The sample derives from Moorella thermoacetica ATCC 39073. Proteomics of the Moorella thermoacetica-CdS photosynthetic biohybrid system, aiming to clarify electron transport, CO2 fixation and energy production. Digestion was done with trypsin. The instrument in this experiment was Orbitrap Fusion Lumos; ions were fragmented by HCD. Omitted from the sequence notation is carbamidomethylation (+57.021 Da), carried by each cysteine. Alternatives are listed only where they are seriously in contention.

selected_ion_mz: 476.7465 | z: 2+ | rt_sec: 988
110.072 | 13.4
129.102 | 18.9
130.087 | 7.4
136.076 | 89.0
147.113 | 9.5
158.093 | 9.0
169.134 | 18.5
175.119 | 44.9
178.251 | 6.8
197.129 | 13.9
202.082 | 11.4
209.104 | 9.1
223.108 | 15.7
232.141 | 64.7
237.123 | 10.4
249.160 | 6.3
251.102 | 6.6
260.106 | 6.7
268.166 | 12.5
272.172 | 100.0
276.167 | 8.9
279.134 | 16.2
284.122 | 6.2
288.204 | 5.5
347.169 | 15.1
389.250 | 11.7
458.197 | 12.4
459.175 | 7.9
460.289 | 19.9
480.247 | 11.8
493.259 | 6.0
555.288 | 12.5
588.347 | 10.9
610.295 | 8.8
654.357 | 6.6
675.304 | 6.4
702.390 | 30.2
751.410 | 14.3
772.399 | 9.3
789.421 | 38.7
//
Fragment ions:
175.119  y_1+
272.172  y_2+
555.288  y_5+
654.357  y_6+
751.410  y_7+
202.082  b_2+
158.093  y_1-NH3+
268.166  internal PVA
284.122  internal APD
480.247  internal PVAPD
Peptide: SNPVAPDPR - near certain
Mods: none | Elemental formula: C40H65N13O14 | Calculated monoisotopic mass: 951.4774 Da | Intensity explained: 31% | Backbone bonds with an ion: 5 of 8 | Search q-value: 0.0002 | Source protein: Glycosyl transferase, group 1 (Moth_0666, Q2RKP7) | Taxon: Moorella thermoacetica